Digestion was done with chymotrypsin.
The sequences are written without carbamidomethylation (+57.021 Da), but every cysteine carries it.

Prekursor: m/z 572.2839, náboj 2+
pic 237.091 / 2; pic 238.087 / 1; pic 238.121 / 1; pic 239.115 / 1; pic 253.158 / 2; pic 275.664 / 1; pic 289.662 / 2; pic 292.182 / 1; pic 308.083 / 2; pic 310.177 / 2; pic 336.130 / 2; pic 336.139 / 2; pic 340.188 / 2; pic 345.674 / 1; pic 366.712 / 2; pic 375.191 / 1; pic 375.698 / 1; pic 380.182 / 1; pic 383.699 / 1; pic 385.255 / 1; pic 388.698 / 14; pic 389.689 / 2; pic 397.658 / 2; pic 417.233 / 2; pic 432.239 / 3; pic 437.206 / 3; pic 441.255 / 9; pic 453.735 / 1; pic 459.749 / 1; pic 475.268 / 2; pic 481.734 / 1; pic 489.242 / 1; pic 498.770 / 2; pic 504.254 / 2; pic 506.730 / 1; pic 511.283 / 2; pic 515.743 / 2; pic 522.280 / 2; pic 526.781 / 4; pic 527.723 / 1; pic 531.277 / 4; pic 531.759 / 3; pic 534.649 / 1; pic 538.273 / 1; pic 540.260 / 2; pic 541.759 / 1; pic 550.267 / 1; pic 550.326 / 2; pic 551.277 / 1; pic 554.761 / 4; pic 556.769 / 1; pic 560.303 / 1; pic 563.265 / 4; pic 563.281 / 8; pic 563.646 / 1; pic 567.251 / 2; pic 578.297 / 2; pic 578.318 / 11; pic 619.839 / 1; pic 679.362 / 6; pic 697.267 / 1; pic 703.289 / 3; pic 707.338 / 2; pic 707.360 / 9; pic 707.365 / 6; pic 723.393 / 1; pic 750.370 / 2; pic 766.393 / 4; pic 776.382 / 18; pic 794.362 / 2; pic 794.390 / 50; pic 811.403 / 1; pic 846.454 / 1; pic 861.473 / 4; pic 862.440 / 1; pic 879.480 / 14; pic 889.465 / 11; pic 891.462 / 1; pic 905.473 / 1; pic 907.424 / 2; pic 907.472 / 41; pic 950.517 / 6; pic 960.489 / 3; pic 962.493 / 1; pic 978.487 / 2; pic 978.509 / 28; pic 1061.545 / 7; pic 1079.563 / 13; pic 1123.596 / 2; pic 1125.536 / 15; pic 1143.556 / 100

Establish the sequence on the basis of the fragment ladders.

In neutral form, the 2+ precursor at m/z 572.2839 has a mass of 1142.553 Da.

b ladder as read from the N-terminus, with a proton (1.007) as the base:
b(n) 441.255: +440.248 = a stretch of undetermined residues
b(n) 578.318: +137.063 = H
b(n) 707.360: +129.042 = E
b(n) 794.390: +87.030 = S
b(n) 907.472: +113.082 = L/I
b(n) 978.509: +71.037 = A
MH+ - H2O - last b ion: 147.04 = M(+15.99)

Result: <440.248>HESLAM(ox), incomplete where a mass is shown. Read L as L or I.

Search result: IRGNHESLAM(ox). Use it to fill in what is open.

IRGN weighs 440.250, for the gap of 440.248.
Calculated mass 1142.550 Da; observed 1142.553 Da.

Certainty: confident, 99%
Fragment matches: 1143.556 is prec+ | 794.390 is b7+ | 907.472 is b8+ | 978.509 is b9+ | 776.382 is b7-H2O+ | 388.698 is b7-H2O++ | 879.480 is a8+ | 889.465 is b8-H2O+ | 578.318 is b5+ | 441.255 is b4+ | 707.360 is b6+ | 563.281 is prec-H2O++ | 950.517 is a9+ | 679.362 is a6+ | 766.393 is a7+ | 437.206 is y4+ | 960.489 is b9-H2O+ | 289.662 is b5++ | 515.743 is y9++ | 237.091 is y2+ | 560.303 is b5-H2O+ | 506.730 is y9-H2O++ | 345.674 is b6-NH3++